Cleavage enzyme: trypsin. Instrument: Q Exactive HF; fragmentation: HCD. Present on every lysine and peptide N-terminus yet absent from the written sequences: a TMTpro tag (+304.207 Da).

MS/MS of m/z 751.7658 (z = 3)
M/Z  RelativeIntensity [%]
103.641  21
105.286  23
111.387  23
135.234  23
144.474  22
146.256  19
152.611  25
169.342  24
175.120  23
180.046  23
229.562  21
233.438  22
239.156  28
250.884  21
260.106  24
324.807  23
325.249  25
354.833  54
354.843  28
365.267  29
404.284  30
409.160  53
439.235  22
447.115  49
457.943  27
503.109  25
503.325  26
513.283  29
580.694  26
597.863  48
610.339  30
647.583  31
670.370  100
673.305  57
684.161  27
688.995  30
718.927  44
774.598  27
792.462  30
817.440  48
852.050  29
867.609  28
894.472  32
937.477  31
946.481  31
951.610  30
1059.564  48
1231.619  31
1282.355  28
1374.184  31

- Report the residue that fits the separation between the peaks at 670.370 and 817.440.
  The gap equals 147.070 and corresponds to phenylalanine (F), which has a residue mass of 147.068.

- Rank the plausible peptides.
  VKWGDIEFPPPFGR
P(correct): 99%

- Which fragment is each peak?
  y1 at 175.120, b1 at 404.284, FPPP internal at 439.235, b3-NH3 2+ at 503.325, b5 2+ at 597.863, y6 at 670.370, b7 2+ at 718.927, b8 2+ at 792.462, y7 at 817.440, y8 at 946.481, y9 at 1059.564, y11 at 1231.619